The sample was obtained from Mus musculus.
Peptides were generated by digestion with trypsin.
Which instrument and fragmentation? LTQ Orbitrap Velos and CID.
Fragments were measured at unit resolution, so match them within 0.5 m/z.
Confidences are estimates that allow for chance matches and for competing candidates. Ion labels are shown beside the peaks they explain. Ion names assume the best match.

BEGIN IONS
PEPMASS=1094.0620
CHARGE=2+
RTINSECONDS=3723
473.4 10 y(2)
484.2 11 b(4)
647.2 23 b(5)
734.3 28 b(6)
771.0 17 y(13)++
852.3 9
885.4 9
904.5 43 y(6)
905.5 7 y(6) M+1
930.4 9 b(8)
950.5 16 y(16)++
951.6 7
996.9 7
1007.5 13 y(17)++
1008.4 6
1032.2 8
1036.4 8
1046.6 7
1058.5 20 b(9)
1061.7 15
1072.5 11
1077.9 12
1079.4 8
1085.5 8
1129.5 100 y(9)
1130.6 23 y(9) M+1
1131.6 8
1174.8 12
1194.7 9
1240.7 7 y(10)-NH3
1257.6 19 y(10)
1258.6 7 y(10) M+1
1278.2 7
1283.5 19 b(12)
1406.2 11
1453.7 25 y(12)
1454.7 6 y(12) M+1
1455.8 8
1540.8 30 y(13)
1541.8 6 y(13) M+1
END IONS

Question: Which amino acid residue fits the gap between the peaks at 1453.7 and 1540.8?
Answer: A difference of 87.1 is observed; it matches serine (S), residue mass 87.0.

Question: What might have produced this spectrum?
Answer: (ac)-MNPVYSPVQPGAPYGNPK(tmt), 99%

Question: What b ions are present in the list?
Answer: b4, b5, b6, b8, b9 and b12.

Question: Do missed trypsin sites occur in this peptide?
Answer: Zero missed sites.